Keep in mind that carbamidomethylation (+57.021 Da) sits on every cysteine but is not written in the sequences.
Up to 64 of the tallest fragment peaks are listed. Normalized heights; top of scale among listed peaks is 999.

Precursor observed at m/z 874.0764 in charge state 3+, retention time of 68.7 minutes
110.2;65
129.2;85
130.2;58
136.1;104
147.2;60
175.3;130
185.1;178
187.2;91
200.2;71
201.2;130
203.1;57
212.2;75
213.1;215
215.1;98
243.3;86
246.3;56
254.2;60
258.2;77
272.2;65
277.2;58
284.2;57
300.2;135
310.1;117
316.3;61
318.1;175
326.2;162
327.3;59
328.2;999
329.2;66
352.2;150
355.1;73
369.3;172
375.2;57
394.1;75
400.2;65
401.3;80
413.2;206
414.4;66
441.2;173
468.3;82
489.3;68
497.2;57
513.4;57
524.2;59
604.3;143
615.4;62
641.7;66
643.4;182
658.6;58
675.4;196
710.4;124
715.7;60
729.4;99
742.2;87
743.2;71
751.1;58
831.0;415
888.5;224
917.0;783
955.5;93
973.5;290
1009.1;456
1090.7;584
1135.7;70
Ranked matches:
1) DPDIYAIGDCASCARPEGGFVPPR - 90%
PTMs: only the fixed ones | Chemical formula: C112H170N32O37S2 | Precursor error: +8.7 ppm | Matched intensity: 68% | Backbone bonds with an ion: 17 of 23 | Neutral mass: 2619.207 Da
Ions assigned:
110.2;65 (unassigned)
129.2;85 (unassigned)
130.2;58 (unassigned)
136.1;104 (immonium Y)
147.2;60 (unassigned)
175.3;130 (y1)
185.1;178 (a2 or y3(2+))
187.2;91 (unassigned)
200.2;71 (unassigned)
201.2;130 (unassigned)
203.1;57 (unassigned)
212.2;75 (unassigned)
213.1;215 (b2)
215.1;98 (unassigned)
243.3;86 (unassigned)
246.3;56 (unassigned)
254.2;60 (y2-H2O)
258.2;77 (unassigned)
272.2;65 (y2)
277.2;58 (unassigned)
284.2;57 (unassigned)
300.2;135 (a3)
310.1;117 (b3-H2O)
316.3;61 (unassigned)
318.1;175 (unassigned)
326.2;162 (unassigned)
327.3;59 (unassigned)
328.2;999 (b3)
329.2;66 (unassigned)
352.2;150 (y3-NH3)
355.1;73 (unassigned)
369.3;172 (y3)
375.2;57 (unassigned)
394.1;75 (unassigned)
400.2;65 (unassigned)
401.3;80 (unassigned)
413.2;206 (a4)
414.4;66 (unassigned)
441.2;173 (b4)
468.3;82 (y4)
489.3;68 (unassigned)
497.2;57 (unassigned)
513.4;57 (unassigned)
524.2;59 (unassigned)
604.3;143 (b5)
615.4;62 (y5)
641.7;66 (unassigned)
643.4;182 (unassigned)
658.6;58 (unassigned)
675.4;196 (b6)
710.4;124 (unassigned)
715.7;60 (y13(2+))
729.4;99 (y7)
742.2;87 (unassigned)
743.2;71 (unassigned)
751.1;58 (y14(2+))
831.0;415 (y15(2+))
888.5;224 (y16(2+))
917.0;783 (y17(2+))
955.5;93 (y9)
973.5;290 (y18(2+))
1009.1;456 (y19(2+))
1090.7;584 (y20(2+))
1135.7;70 (unassigned)

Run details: organism=Salmonella phage SPN3US. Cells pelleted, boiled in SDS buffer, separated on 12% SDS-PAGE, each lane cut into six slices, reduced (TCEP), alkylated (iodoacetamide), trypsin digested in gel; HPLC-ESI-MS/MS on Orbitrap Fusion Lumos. Sample conditions: material: cells; medium: M9CA medium with glucose. The peptides come from proteins digested with trypsin. The data come from Orbitrap Fusion Lumos. Fragments were measured at unit resolution, so match them within 0.5 m/z.